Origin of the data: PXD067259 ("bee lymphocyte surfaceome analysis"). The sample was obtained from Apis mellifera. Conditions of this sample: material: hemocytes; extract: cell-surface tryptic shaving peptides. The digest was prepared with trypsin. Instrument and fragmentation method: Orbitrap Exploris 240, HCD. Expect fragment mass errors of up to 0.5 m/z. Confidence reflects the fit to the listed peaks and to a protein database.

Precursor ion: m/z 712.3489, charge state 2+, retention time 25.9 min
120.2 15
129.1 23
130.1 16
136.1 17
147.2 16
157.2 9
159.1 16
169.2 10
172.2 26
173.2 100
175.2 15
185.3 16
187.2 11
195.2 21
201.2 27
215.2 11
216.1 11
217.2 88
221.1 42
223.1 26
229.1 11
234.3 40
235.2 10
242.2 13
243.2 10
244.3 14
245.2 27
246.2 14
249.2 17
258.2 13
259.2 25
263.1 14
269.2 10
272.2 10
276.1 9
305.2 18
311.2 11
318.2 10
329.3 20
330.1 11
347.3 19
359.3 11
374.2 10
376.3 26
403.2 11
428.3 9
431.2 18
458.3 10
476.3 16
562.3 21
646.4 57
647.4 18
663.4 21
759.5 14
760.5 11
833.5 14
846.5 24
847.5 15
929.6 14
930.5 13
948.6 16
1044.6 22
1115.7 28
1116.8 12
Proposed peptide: SIQM[+15.9949]DGLTWAASK
P(correct): 99%
Competing matches: n/a
Calculated mass: 1422.6813 Da; Mass error: +1.4 ppm; Share of listed intensity explained: 46%; Backbone bonds with an ion: 10 of 12; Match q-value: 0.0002; Organism: Apis mellifera; Measured neutral mass: 1422.683 Da; Order not fixed by the main ion series: S1-I2, G6-L7
Peak assignments: 129.1: y1-H2O, 147.2: y1, 159.1: imm. W, 173.2: a2, 201.2: b2, 217.2: y2-NH3, 234.3: y2, 305.2: y3, 311.2: b3-H2O, 329.3: b3, 376.3: y4, 458.3: b4-H2O, 476.3: b4, 562.3: y5, 646.4: y6-NH3, 647.4: y6-NH3 isotope, 663.4: y6, 759.5: y7-NH3, 833.5: y8, 948.6: y9